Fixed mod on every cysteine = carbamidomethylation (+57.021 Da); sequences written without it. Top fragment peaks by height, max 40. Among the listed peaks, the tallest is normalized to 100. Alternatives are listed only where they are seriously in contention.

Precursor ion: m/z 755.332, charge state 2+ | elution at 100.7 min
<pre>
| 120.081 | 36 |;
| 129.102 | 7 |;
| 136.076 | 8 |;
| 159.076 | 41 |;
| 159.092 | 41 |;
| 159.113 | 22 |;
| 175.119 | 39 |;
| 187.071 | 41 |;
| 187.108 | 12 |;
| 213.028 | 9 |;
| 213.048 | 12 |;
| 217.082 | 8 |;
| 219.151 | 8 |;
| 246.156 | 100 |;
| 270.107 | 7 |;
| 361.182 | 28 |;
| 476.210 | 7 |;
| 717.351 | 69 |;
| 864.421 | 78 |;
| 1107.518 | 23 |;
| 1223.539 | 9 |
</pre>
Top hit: DATDGWFGAIDDAR - secure, 99%
Theoretical neutral mass: 1508.6532 Da | Matched intensity: 86% | Bonds covered: 8 of 13 | Observed mass: 1508.649 Da | Residues whose order the peaks leave open: D1-A2, T3-D4, G5-W6, G8-I10
Peak identities: y1 +R (175.119) | y2 +A (246.156) | y3 +D (361.182) | y4 +D (476.210) | y7 +GAI (717.351) | y8 +F (864.421) | y10 +GW (1107.518) | b2 +DA (187.071) | b3-H2O (270.107) | a2 (159.076) | internal TD (217.082) | Imm-F (120.081) | Imm-W (159.092)

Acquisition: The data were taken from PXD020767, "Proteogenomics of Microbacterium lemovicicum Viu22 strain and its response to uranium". Organism: Microbacterium sp. LEw-1055. Proteins separated by SDS-PAGE, bands sliced and digested with trypsin; peptides analysed by nanoLC-MS/MS on a Q Exactive HF with a 180-min gradient. Conditions of this sample: strain: Viu22. The proteins underwent trypsin digestion. Instrument = Q Exactive HF.